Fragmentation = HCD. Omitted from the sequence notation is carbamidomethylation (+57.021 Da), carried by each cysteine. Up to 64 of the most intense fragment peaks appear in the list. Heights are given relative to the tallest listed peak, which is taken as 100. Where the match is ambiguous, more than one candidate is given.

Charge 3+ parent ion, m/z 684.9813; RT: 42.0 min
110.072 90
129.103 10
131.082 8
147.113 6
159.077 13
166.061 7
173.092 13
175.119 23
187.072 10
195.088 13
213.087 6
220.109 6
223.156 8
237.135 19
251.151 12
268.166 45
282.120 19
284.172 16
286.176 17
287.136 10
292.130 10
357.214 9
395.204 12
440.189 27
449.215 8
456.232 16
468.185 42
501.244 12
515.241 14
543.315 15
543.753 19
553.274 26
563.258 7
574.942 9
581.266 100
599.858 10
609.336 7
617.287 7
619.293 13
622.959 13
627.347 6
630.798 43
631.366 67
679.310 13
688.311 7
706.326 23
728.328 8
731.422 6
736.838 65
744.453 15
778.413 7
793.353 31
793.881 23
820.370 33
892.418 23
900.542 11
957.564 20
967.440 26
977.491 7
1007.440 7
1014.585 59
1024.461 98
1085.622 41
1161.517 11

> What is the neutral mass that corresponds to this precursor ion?
It is 2051.922 Da, since (m/z − 1.00728) × 3 gives that value.

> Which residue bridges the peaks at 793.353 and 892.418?
It works out to 99.065, which fits valine (V) (residue mass 99.068).

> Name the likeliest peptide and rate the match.
ADSGHLPDVHGFNSYGSHR, secure

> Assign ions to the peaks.
y1 at 175.119 | y4 at 456.232 | y5 at 619.293 | y6 at 706.326 | y7 at 820.370 | y8 at 967.440 | y9 at 1024.461 | y10 at 1161.517 | y11^2 at 630.798 | y12^2 at 688.311 | y13^2 at 736.838 | y17^3 at 622.959 | b2 at 187.072 | b5 at 468.185 | b6 at 581.266 | b8 at 793.353 | b9 at 892.418 | b10^2 at 515.241 | b11^2 at 543.753 | b12^2 at 617.287 | y4-NH3^2 at 220.109 | y9-NH3 at 1007.440 | y13-NH3^2 at 728.328 | b6-H2O at 563.258 | a2 at 159.077 | a5 at 440.189 | a6 at 553.274 | prec-NH3^3 at 679.310 | internal GH at 195.088 | internal PD at 213.087 | internal HL-CO at 223.156 | internal VH at 237.135 | internal HL at 251.151 | internal SGH at 282.120 | internal SGHL at 395.204 | internal PDVH at 449.215 | Imm-H at 110.072